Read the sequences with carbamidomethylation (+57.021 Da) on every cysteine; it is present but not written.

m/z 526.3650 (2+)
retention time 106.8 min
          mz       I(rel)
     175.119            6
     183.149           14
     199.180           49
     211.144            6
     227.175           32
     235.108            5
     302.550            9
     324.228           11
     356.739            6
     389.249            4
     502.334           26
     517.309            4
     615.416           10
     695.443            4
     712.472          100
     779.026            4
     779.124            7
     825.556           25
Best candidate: LIIPILLTR - very high
Elemental formula: C51H94N12O11; Explained intensity: 91%; Backbone bonds with an ion: 6 of 8; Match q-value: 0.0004; Taxon: Cajanus cajan; Order taken from the database: L7-T8
Matched peaks: 175.12 y1 | 183.15 int. IP-CO | 199.18 a2 | 211.14 int. IP | 227.18 b2 | 324.23 int. IIP | 356.74 y6^2 | 389.25 y3 | 502.33 y4 | 615.42 y5 | 695.44 y6-NH3 | 712.47 y6 | 825.56 y7

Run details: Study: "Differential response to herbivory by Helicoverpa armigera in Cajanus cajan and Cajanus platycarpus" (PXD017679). The sample under study is from Cajanus cajan. The sample: material: leaf. The protease here was trypsin. Acquisition was done on Q Exactive HF.